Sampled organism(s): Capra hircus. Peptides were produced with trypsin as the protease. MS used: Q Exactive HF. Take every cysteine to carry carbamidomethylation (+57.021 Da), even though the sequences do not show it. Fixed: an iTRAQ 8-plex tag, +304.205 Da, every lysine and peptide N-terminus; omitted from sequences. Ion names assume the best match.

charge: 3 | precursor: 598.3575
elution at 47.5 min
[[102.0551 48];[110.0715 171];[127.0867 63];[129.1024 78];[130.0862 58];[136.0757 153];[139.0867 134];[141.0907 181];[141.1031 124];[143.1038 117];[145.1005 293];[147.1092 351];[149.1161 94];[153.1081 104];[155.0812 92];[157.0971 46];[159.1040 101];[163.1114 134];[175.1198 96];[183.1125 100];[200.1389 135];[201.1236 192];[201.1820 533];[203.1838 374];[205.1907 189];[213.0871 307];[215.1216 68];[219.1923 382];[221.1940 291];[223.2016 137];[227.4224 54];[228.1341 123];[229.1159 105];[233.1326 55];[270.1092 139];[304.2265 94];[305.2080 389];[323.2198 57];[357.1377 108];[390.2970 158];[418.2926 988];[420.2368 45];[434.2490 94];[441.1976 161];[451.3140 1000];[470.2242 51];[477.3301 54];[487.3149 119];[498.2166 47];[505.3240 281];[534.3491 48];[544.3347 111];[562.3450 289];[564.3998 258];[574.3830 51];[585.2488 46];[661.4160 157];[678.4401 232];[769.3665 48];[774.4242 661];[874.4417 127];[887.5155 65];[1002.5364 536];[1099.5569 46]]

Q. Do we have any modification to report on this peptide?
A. No reportable modification.

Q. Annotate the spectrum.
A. 451.3140 is y1 | 564.3998 is y2 | 678.4401 is y3 | 418.2926 is b1 | 505.3240 is b2 | 562.3450 is b3 | 774.4242 is b5 | 887.5155 is b6 | 1002.5364 is b7 | 661.4160 is y3-NH3 | 487.3149 is b2-H2O | 544.3347 is b3-H2O | 390.2970 is a1 | 477.3301 is a2 | 534.3491 is a3 | 127.0867 is int. GP-CO | 155.0812 is int. GP | 200.1389 is int. LN-CO | 201.1236 is int. DL-CO | 213.0871 is int. PD | 228.1341 is int. LN | 229.1159 is int. DL | 357.1377 is int. SGPD | 441.1976 is int. PDLD | 305.2080 is whole tag

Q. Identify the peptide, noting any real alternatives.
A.
1. ISGPDLDLNLK - firm

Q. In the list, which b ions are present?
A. b1, b2, b3, b5, b6 and b7.

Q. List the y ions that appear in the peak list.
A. y1, y2 and y3.